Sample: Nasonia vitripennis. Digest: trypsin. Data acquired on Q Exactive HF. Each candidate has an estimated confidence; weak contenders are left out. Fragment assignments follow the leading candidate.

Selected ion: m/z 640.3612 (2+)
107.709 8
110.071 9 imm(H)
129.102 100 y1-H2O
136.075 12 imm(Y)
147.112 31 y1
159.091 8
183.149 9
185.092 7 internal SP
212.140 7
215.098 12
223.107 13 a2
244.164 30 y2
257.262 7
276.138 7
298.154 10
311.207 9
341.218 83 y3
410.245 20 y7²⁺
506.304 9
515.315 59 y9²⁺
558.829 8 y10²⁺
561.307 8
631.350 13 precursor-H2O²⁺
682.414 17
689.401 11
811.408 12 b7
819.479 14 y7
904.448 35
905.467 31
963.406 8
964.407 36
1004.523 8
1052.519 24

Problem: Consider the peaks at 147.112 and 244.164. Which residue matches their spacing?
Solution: Taking the difference yields 97.052, in agreement with proline (P), residue mass 97.053.

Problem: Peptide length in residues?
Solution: It has 11 residues.

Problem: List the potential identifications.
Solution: YSPLHNVKPPK
Confidence: near certain, 99%
Other possibilities: nothing close

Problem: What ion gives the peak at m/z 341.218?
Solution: It is y3 at m/z 341.218: the last 3 residues (PPK), charge 1+.

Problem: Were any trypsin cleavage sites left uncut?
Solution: Missed cleavages: none.

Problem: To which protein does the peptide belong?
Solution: Prolyl endopeptidase (A0A7M7LLY6), residues 689 to 699.

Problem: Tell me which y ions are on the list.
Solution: y1, y2, y3, y7, y9 and y10.